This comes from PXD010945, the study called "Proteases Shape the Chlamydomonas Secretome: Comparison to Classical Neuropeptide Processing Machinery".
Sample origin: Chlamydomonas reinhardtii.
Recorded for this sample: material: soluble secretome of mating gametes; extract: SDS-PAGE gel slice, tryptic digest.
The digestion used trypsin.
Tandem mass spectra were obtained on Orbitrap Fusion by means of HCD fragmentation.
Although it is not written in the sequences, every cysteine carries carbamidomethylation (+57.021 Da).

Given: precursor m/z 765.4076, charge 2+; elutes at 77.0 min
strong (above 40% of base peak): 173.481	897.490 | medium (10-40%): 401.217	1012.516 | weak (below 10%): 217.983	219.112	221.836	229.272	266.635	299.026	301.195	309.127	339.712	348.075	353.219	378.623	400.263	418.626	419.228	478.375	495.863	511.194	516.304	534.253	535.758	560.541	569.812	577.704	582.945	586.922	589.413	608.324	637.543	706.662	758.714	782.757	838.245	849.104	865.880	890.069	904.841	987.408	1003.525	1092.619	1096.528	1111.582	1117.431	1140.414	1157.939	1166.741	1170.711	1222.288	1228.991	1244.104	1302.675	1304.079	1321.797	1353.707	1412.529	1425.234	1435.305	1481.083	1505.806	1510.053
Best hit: FAVTVDPGNAALAQR (90%)
Mods: none | Molecular formula: C67H108N20O21 | Monoisotopic mass: 1528.7998 Da | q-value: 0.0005 | Protein match: Metallo-beta-lactamase domain-containing protein (CHLRE_12g557700v5, A0A2K3D5Q4) | Precursor neutral mass: 1528.801 Da
Peak labels: 219.112 b2, 401.217 b4-H2O, 419.228 b4, 897.490 y9, 1012.516 y10, 1111.582 y11